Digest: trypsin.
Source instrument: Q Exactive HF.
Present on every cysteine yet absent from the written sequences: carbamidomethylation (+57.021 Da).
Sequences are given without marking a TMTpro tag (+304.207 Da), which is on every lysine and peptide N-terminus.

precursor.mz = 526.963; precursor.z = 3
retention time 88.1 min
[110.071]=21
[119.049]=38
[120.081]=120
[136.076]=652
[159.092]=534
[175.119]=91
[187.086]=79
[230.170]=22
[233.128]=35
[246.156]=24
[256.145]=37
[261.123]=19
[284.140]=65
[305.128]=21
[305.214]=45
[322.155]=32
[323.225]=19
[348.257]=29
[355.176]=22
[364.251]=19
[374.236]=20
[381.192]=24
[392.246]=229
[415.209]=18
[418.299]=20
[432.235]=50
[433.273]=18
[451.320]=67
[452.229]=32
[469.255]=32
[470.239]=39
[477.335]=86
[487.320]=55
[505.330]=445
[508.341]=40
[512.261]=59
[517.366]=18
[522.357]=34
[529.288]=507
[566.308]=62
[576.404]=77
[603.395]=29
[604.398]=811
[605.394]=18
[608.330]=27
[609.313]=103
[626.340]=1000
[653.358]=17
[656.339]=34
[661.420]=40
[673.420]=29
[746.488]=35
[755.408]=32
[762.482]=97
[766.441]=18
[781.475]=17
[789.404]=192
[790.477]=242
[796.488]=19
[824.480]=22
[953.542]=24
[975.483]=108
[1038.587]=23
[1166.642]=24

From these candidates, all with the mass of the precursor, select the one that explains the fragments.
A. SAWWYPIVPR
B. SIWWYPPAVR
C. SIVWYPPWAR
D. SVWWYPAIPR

SIVWYPPWAR, labeled C. Matches (b and y ions) = 2 for A, 3 for B, 12 for C and 2 for D.

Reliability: firm, 99%
Fragment annotation: y1 175.119 | y2 246.156 | y3 432.235 | y4 529.288 | y5 626.340 | y6 789.404 | y7 975.483 | b1 392.246 | b2 505.330 | b3 604.398 | b4 790.477 | b5 953.542 | y3-NH3 415.209 | y4-NH3 512.261 | y5-NH3 609.313 | b2-H2O 487.320 | a1 364.251 | a2 477.335 | a3 576.404 | a4 762.482 | int. YP-CO 233.128 | int. PW-CO 256.145 | int. YP 261.123 | int. PW 284.140 | int. PWA 355.176 | int. PPW 381.192 | int. PPWA 452.229 | immonium Y 136.076 | immonium W 159.092 | whole tag 305.214